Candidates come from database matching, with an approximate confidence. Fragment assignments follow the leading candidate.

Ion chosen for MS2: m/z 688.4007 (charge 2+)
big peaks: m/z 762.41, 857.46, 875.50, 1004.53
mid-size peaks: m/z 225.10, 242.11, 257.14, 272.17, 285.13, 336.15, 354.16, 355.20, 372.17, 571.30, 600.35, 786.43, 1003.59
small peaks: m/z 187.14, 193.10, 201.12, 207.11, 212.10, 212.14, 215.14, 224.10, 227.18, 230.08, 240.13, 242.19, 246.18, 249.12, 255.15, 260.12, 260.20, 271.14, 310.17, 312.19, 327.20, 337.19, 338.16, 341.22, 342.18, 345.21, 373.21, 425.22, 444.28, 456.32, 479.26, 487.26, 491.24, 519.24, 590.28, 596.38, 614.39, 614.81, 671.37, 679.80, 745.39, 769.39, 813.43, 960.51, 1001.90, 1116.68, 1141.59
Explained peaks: 762.41 -> y6 | 875.50 -> y7 | 1003.59 -> y8 | 1116.68 -> y9 | 260.12 -> b3 | 373.21 -> b4 | 614.39 -> b6 | 745.39 -> y6-NH3 | 242.11 -> b3-H2O | 355.20 -> b4-H2O | 596.38 -> b6-H2O | 345.21 -> a4 | 312.19 -> int(PLT) | 444.28 -> int(TTLK) | 456.32 -> int(TLKI)
Candidate: GTTLKIPLTFER 90%
Mods: none | Error: -0.2 ppm | Matched intensity: 35% | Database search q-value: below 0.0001 | Protein match: ABC-type export system, membrane fusion protein (CT0553, Q8KEX9) | Taxon: Chlorobaculum tepidum | Observed mass: 1374.787 Da

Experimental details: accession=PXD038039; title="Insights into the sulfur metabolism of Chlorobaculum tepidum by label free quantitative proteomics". Source species: Chlorobaculum tepidum TLS. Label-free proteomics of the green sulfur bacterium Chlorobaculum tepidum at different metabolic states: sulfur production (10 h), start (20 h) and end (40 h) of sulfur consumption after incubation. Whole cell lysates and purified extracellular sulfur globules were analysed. The sample: material: whole cell lysate; time: 40 hours post incubation. Digest: trypsin. Acquired with HCD fragmentation.